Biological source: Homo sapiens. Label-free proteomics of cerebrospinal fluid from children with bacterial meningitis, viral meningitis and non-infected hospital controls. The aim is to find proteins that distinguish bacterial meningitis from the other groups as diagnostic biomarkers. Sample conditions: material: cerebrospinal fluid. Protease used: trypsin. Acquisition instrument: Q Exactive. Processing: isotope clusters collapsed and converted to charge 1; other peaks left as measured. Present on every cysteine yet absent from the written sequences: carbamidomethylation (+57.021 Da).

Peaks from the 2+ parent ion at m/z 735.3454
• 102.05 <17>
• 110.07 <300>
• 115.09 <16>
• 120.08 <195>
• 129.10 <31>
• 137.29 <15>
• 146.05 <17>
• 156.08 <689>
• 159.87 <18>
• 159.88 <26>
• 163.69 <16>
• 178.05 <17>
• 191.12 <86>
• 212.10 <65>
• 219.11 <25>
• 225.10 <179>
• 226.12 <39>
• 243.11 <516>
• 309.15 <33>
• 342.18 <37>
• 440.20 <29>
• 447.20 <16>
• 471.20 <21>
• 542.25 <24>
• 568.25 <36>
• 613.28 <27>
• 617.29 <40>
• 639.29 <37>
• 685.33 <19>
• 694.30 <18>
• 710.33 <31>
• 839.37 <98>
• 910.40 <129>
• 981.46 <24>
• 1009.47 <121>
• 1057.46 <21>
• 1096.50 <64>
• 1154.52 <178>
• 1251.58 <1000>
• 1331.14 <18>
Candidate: FAPPNMQAAEAVSH - 99%
Modified residues: none; Theoretical neutral mass: 1468.6769 Da; Error: -0.4 ppm; Cleavages seen: 8 of 13; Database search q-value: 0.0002; Source protein: V-set and transmembrane domain-containing protein 2B (VSTM2B, A6NLU5); Protein positions: 152-165; Protein's organism: Homo sapiens
Assignments: 156.08 is y1, 243.11 is y2, 342.18 is y3, 542.25 is y5, 613.28 is y6, 1154.52 is y11, 1251.58 is y12, 219.11 is b2, 1057.46 is b10, 225.10 is y2-H2O, 617.29 is y12-H2O 2+, 191.12 is a2, 212.10 is internal PN, 309.15 is internal PPN, 440.20 is internal PPNM, 471.20 is internal PNMQ, 568.25 is internal PPNMQ, 639.29 is internal PPNMQA, 102.05 is immonium E, 110.07 is immonium H, 120.08 is immonium F